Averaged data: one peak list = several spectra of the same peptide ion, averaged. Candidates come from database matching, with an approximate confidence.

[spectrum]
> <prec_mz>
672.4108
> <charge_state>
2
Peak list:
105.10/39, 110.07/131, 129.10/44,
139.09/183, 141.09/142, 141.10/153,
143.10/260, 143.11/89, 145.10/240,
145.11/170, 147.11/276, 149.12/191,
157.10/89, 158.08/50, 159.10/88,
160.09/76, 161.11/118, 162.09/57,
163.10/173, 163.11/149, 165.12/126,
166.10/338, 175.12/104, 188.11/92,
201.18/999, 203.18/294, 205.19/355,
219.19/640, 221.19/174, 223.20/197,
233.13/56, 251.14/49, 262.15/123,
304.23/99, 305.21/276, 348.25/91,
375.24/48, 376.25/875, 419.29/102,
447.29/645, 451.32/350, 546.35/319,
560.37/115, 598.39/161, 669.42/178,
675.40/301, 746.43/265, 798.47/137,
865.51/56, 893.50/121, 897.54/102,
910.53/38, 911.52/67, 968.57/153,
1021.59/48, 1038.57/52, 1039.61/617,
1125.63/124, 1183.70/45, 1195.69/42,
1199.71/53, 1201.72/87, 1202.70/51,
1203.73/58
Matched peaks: y1 +K[iTRAQ8plex] (451.32) | y2 +F (598.39) | y3 +A (669.42) | y4 +E (798.47) | y5 +V (897.54) | y6 +A (968.57) | b1 +[iTRAQ8plex]-A (376.25) | b2 +A (447.29) | b3 +V (546.35) | b4 +E (675.40) | b5 +A (746.43) | b6 +F (893.50) | a1 (348.25) | a2 (419.29) | a6 (865.51) | tag ion (305.21)
ID: [iTRAQ8plex]-AAVEAFK[iTRAQ8plex]
Match probability: 99%
Mods: an iTRAQ 8-plex tag on the N-terminus and an iTRAQ 8-plex tag on K7
Chemical formula: C48[13C]14H102N14[15N]2O16
Calculated monoisotopic mass: 1342.8070 Da
Source protein: Regulator of ribonuclease activity B (rraB, P0AF90)

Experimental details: The sample was prepared from Escherichia coli. Fragment ions were generated by HCD.